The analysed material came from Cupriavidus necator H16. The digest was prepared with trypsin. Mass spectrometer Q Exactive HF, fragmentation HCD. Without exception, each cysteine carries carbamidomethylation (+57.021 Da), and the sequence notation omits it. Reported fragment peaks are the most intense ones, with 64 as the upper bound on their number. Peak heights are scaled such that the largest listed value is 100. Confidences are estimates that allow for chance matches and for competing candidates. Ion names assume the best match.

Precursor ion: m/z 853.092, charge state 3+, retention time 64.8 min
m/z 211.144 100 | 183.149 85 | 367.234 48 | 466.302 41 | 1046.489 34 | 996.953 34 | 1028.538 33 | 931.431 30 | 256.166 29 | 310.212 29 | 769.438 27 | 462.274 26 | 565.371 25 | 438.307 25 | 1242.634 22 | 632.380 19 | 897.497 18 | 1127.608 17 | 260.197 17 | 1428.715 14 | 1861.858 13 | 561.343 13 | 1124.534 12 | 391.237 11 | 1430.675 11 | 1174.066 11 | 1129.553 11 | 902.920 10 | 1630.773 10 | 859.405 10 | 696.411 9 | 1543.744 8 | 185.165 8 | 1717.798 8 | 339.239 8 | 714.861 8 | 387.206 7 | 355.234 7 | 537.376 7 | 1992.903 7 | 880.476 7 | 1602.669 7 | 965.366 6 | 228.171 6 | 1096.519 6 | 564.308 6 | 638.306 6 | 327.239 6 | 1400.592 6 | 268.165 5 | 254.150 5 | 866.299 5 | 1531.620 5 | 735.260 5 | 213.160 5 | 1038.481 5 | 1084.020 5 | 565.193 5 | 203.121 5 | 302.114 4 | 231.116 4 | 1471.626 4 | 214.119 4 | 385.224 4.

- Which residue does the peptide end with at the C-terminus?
  Residue: lysine (K).

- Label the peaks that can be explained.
  260.20 is y2; 391.24 is y3; 462.27 is y4; 561.34 is y5; 632.38 is y6; 769.44 is y7; 385.22 is y7^2+; 897.50 is y8; 1028.54 is y9; 1127.61 is y10; 564.31 is y10^2+; 1242.63 is y11; 1428.72 is y12; 714.86 is y12^2+; 1543.74 is y13; 1630.77 is y14; 1717.80 is y15; 859.41 is y15^2+; 902.92 is y16^2+; 1861.86 is y17; 931.43 is y17^2+; 1992.90 is y18; 996.95 is y18^2+; 1046.49 is y19^2+; 1124.53 is y21^2+; 1174.07 is y22^2+; 211.14 is b2; 310.21 is b3; 367.23 is b4; 466.30 is b5; 565.37 is b6; 696.41 is b7; 1129.55 is b12; 1430.68 is b14; 1084.02 is b21^2+; 880.48 is y8-NH3; 183.15 is a2; 339.24 is a4; 438.31 is a5; 537.38 is a6; 185.17 is internal LV-CO; 203.12 is internal VM-CO; 213.16 is internal LV; 231.12 is internal VM; 256.17 is internal VGV; 302.11 is internal DW; 355.23 is internal VGVV; 387.21 is internal GVVM

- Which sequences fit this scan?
  PLVGVVMGSSSDWDVMQHAVAMLK
How sure: 99%
Alternative assignments: none

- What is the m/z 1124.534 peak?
  Assignment for m/z 1124.534: y21^2+, i.e. the last 21 residues (GVVMGSSSDWDVMQHAVAMLK), charge 2+.